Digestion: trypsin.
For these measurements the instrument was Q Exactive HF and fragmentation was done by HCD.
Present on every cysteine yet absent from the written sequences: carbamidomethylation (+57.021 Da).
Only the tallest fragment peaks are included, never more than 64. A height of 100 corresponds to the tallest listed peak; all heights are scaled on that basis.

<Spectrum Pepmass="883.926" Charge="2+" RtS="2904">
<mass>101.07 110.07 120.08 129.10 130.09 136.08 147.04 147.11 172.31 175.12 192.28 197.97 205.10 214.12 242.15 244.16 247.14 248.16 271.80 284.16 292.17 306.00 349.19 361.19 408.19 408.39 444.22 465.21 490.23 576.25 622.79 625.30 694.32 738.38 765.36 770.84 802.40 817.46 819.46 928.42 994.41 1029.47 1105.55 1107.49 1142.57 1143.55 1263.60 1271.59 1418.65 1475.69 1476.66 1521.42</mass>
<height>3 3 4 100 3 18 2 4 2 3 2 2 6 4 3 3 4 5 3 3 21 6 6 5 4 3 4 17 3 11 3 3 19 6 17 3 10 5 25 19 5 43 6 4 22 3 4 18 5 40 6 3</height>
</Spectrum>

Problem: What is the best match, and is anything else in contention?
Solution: YKGFEITYATQGCTK, probability 0.99

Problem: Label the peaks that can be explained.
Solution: y1 +K (147.11) | y2 +T (248.16) | y3 +C (408.19) | y4 +G (465.21) | y6 +TQ (694.32) | y7 +A (765.36) | y8 +Y (928.42) | y9 +T (1029.47) | y11 +EI (1271.59) | y12 +F (1418.65) | y13 +G (1475.69) | y14^2+ +K (802.40) | b2 +YK (292.17) | b3 +G (349.19) | b5 +FE (625.30) | b6 +I (738.38) | y1-18 (129.10) | y1-17 (130.09) | y5-17 (576.25) | GF internal (205.10) | Q immonium (101.07) | F immonium (120.08) | Y immonium (136.08)

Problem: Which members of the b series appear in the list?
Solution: b2, b3, b5 and b6.